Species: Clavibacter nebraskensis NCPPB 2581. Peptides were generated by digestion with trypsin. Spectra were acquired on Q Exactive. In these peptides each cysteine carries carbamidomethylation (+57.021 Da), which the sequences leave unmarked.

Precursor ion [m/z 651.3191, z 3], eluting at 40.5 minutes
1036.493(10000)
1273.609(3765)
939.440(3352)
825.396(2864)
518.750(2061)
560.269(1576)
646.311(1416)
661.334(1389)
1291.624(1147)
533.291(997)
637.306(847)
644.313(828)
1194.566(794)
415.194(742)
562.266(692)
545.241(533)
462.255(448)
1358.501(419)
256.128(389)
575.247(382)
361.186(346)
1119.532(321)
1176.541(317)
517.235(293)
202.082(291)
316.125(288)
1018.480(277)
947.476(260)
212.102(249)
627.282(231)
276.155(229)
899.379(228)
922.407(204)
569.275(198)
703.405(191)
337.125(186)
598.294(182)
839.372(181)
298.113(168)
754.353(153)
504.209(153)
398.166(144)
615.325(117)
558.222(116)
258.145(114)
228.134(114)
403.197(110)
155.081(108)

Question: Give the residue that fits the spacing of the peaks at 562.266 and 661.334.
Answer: Peak-to-peak difference 99.068; matches valine (V), residue mass 99.068.

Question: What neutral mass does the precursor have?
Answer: 1950.935 Da; that is (m/z − 1.00728) times 3.

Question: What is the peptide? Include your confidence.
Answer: {"NSNVFVPGTPNYEASVEK": "firm, 99%"}

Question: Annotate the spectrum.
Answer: 276.155 [y_2+] | 462.255 [y_4+] | 533.291 [y_5+] | 825.396 [y_7+] | 939.440 [y_8+] | 1036.493 [y_9+] | 518.750 [y_9++] | 569.275 [y_10++] | 1194.566 [y_11+] | 1291.624 [y_12+] | 646.311 [y_12++] | 202.082 [b_2+] | 316.125 [b_3+] | 415.194 [b_4+] | 562.266 [b_5+] | 661.334 [b_6+] | 258.145 [y_2-H2O+] | 922.407 [y_8-NH3+] | 1018.480 [y_9-H2O+] | 1119.532 [y_10-H2O+] | 560.269 [y_10-H2O++] | 1176.541 [y_11-H2O+] | 637.306 [y_12-H2O++] | 298.113 [b_3-H2O+] | 398.166 [b_4-NH3+] | 155.081 [internal-PG] | 212.102 [internal-PN] | 256.128 [internal-PGT] | 361.186 [internal-NVF] | 504.209 [internal-PNYE] | 575.247 [internal-PNYEA]

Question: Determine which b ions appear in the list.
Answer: b2, b3, b4, b5 and b6.

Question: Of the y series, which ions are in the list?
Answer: y2, y4, y5, y7, y8, y9, y10, y11 and y12.

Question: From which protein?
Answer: Peptide ABC transporter, substrate-binding protein (CMN_02153, A0AAI9EJS1), residues 403 to 420.